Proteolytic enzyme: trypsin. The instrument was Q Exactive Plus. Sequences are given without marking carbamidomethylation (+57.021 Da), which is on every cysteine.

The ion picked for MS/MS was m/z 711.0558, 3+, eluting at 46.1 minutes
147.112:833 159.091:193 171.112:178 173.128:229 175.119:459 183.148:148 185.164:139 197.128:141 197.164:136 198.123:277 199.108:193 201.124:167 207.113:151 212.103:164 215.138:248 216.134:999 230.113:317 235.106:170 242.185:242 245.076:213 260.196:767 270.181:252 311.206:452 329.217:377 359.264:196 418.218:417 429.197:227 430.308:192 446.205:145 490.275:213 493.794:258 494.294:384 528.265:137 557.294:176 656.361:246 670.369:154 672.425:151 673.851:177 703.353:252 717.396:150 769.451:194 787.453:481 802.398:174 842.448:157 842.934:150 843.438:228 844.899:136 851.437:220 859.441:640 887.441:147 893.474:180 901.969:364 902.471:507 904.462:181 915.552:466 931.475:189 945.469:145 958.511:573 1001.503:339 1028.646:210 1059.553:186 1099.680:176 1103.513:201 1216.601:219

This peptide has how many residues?
19 residues long.

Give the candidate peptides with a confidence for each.
SKLTQEDETALKDEIAVLK, 99%

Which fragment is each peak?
{"216.134": "b2", "147.112": "y1", "260.196": "y2", "958.511": "y17++", "902.471": "y16++ M+1", "787.453": "y7", "915.552": "y8", "311.206": "b3-H2O", "329.217": "b3", "901.969": "y16++", "230.113": "internal-TQ", "198.123": "b2-H2O", "215.138": "internal-LT", "242.185": "y2-H2O", "429.197": "internal-DEIA", "851.437": "b15++", "1216.601": "b11", "245.076": "internal-ED", "1103.513": "b10", "359.264": "y3", "769.451": "y7-H2O", "199.108": "b2-NH3", "171.112": "internal-AV", "1099.680": "y10", "802.398": "b7", "212.103": "internal-TQ-H2O", "842.448": "y15-H2O++", "672.425": "y6", "197.128": "internal-LT-H2O"}